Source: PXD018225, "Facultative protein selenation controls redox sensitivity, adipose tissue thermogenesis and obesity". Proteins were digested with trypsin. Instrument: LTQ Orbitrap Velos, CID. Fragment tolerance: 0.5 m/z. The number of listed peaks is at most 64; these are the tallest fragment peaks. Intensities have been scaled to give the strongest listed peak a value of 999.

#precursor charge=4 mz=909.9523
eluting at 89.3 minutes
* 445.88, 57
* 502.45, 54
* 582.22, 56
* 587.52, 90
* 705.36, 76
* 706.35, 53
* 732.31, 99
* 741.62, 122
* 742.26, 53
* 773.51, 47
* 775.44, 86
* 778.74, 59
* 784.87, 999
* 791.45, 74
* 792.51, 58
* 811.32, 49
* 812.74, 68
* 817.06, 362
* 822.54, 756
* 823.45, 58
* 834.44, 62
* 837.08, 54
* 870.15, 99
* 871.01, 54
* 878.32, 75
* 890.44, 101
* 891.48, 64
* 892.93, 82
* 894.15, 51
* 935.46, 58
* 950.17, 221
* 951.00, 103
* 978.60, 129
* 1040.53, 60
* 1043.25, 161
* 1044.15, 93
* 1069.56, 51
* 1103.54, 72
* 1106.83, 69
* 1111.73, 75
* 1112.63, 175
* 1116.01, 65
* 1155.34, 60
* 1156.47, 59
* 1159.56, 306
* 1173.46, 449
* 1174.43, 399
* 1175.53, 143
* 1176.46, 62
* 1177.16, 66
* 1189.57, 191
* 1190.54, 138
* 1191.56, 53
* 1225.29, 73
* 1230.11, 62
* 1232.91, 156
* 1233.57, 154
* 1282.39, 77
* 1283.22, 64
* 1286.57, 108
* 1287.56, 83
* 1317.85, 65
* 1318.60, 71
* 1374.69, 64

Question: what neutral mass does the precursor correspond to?
Applying (m/z − 1.00728) × 4 yields 3635.780 Da.

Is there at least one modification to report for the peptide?
Yes. Modification list: a TMT 6/10/11-plex tag on the N-terminus.

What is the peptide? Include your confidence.
* (tmt)-TPESFVLADMPVRPEWHELPNQEWSEQR, confident

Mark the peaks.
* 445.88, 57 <n/a>
* 502.45, 54 <n/a>
* 582.22, 56 <n/a>
* 587.52, 90 <y9^2>
* 705.36, 76 <y5>
* 706.35, 53 <n/a>
* 732.31, 99 <n/a>
* 741.62, 122 <b17^3>
* 742.26, 53 <n/a>
* 773.51, 47 <n/a>
* 775.44, 86 <n/a>
* 778.74, 59 <n/a>
* 784.87, 999 <b18^3>
* 791.45, 74 <b5>
* 792.51, 58 <n/a>
* 811.32, 49 <n/a>
* 812.74, 68 <n/a>
* 817.06, 362 <y19^3>
* 822.54, 756 <b19^3>
* 823.45, 58 <n/a>
* 834.44, 62 <y6>
* 837.08, 54 <b13^2>
* 870.15, 99 <y13^2>
* 871.01, 54 <n/a>
* 878.32, 75 <n/a>
* 890.44, 101 <b6>
* 891.48, 64 <b6 iso1>
* 892.93, 82 <n/a>
* 894.15, 51 <n/a>
* 935.46, 58 <n/a>
* 950.17, 221 <b15^2>
* 951.00, 103 <n/a>
* 978.60, 129 <n/a>
* 1040.53, 60 <n/a>
* 1043.25, 161 <b16^2>
* 1044.15, 93 <n/a>
* 1069.56, 51 <n/a>
* 1103.54, 72 <n/a>
* 1106.83, 69 <n/a>
* 1111.73, 75 <b17^2>
* 1112.63, 175 <n/a>
* 1116.01, 65 <n/a>
* 1155.34, 60 <n/a>
* 1156.47, 59 <n/a>
* 1159.56, 306 <n/a>
* 1173.46, 449 <y9>
* 1174.43, 399 <y9 iso1>
* 1175.53, 143 <n/a>
* 1176.46, 62 <n/a>
* 1177.16, 66 <n/a>
* 1189.57, 191 <b9>
* 1190.54, 138 <b9 iso1>
* 1191.56, 53 <n/a>
* 1225.29, 73 <n/a>
* 1230.11, 62 <n/a>
* 1232.91, 156 <b19^2>
* 1233.57, 154 <n/a>
* 1282.39, 77 <n/a>
* 1283.22, 64 <n/a>
* 1286.57, 108 <y10>
* 1287.56, 83 <y10 iso1>
* 1317.85, 65 <y21^2>
* 1318.60, 71 <n/a>
* 1374.69, 64 <n/a>

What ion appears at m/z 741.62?
m/z 741.62: b17^3, the first 17 residues (TPESFVLADMPVRPEWH), charge 3+.

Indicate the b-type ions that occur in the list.
b5, b6, b9, b13, b15, b16, b17, b18 and b19.

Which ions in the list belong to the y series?
y5, y6, y9, y10, y13, y19 and y21.

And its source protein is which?
Tyrosine-protein phosphatase non-receptor type 12 (Ptpn12, P35831), residues 681 to 708.